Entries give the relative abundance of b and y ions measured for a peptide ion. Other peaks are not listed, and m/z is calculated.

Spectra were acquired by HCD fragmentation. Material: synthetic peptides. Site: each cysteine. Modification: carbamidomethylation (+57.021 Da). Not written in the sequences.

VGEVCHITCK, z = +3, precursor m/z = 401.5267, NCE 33
    147.113;88 (y1)
    157.097;50 (b2)
    286.140;21 (b3)
    307.143;85 (y2)
    408.191;100 (y3)
    459.220;30 (y7^2)
    521.275;66 (y4)
    658.334;75 (y5)
    818.365;80 (y6)

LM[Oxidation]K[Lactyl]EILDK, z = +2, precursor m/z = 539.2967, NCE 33
    147.113;43 (y1)
    261.127;25 (b2)
    262.140;56 (y2)
    375.224;38 (y3)
    409.237;4 (y6^2)
    461.243;14 (b3)
    482.755;20 (y7^2)
    488.308;28 (y4)
    590.285;31 (b4)
    617.350;28 (y5)
    703.370;13 (b5)
    816.454;1 (b6)
    817.467;100 (y6)
    964.502;38 (y7)

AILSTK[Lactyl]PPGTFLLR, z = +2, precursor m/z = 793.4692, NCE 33
    175.119;2 (y1)
    185.128;13 (b2)
    288.203;1 (y2)
    298.213;6 (b3)
    385.245;7 (b4)
    401.287;1 (y3)
    402.242;2 (y7^2)
    450.769;13 (y8^2)
    486.292;1 (b5)
    548.355;1 (y4)
    550.827;1 (y9^2)
    649.403;1 (y5)
    686.408;1 (b6)
    706.413;2 (b13^2)
    706.425;2 (y6)
    803.477;10 (y7)
    900.530;100 (y8)
    1100.646;12 (y9)
    1201.694;9 (y10)
    1288.726;14 (y11)
    1401.810;3 (y12)

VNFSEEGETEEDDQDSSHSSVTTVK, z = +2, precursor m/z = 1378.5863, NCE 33
    214.119;100 (b2)
    246.181;50 (y2)
    361.187;43 (b3)
    448.277;55 (y4)
    721.409;48 (y7)
    1032.532;39 (y10)
    1147.559;33 (y11)

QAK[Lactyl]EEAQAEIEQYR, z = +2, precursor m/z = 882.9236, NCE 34
    175.119;100 (y1)
    200.103;19 (b2)
    400.219;43 (b3)
    466.241;15 (y3)
    708.367;26 (y5)
    837.410;30 (y6)
    908.447;64 (y7)
    1036.506;33 (y8)
    1107.543;68 (y9)
    1236.585;70 (y10)
    1365.628;51 (y11)

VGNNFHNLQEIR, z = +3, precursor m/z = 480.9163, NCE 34
    157.097;12 (b2)
    175.119;65 (y1)
    271.140;3 (b3)
    273.156;2 (y4^2)
    288.203;100 (y2)
    417.246;14 (y3)
    455.249;28 (y7^2)
    545.304;24 (y4)
    585.804;4 (y9^2)
    642.826;5 (y10^2)
    658.388;28 (y5)
    669.310;2 (b6)
    671.337;24 (y11^2)
    772.431;62 (y6)
    909.490;53 (y7)
    1056.558;13 (y8)
    1170.601;3 (y9)

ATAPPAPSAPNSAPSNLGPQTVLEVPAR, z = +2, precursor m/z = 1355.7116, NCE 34
    175.119;19 (y1)
    343.209;62 (y3)
    438.235;9 (b5)
    442.277;29 (y4)
    509.272;14 (b6)
    571.320;14 (y5)
    684.404;22 (y6)
    764.394;13 (b9)
    884.520;12 (y8)
    1101.579;14 (y22^2)
    1109.631;22 (y10)
    1166.653;42 (y11)
    1234.151;100 (y25^2)
    1279.737;9 (y12)
    1393.780;8 (y13)
    1480.812;6 (y14)
    1577.865;80 (y15)
    1648.902;12 (y16)
    1735.934;6 (y17)
    1947.029;30 (y19)

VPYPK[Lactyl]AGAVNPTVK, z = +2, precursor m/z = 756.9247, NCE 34
    147.113;21 (y1)
    197.128;58 (b2)
    246.181;15 (y2)
    347.229;4 (y3)
    360.192;15 (b3)
    393.213;1 (b7^2)
    428.732;1 (b8^2)
    444.282;34 (y4)
    457.245;3 (b4)
    528.806;4 (y10^2)
    535.287;1 (b10^2)
    558.325;16 (y5)
    577.332;100 (y11^2)
    634.338;1 (b12^2)
    657.393;6 (y6)
    658.864;12 (y12^2)
    707.390;6 (y13^2)
    728.430;3 (y7)
    785.452;29 (y8)
    856.489;49 (y9)
    955.525;16 (b9)
    1056.605;18 (y10)
    1069.568;19 (b10)
    1153.658;77 (y11)
    1316.721;19 (y12)
    1413.774;1 (y13)

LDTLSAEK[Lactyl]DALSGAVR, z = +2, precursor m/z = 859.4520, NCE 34
    175.119;28 (y1)
    229.118;29 (b2)
    274.187;6 (y2)
    330.166;44 (b3)
    345.224;2 (y3)
    402.246;13 (y4)
    443.250;2 (b4)
    489.278;31 (y5)
    530.282;1 (b5)
    601.319;4 (b6)
    602.362;18 (y6)
    673.399;43 (y7)
    788.426;44 (y8)
    988.542;48 (y9)
    1117.585;60 (y10)
    1188.622;60 (y11)
    1275.654;100 (y12)
    1388.738;11 (y13)
    1489.786;5 (y14)

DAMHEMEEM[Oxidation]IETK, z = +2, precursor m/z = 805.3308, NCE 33
    147.113;51 (y1)
    187.071;19 (b2)
    248.160;100 (y2)
    377.203;30 (y3)
    455.171;58 (b4)
    490.287;15 (y4)
    560.691;26 (b9^2)
    584.213;81 (b5)
    646.779;46 (y10^2)
    712.299;22 (y11^2)
    715.254;23 (b6)
    844.296;29 (b7)
    973.339;49 (b8)
    1026.448;67 (y8)
    1120.374;67 (b9)
    1155.491;48 (y9)
    1233.458;18 (b10)
    1292.550;24 (y10)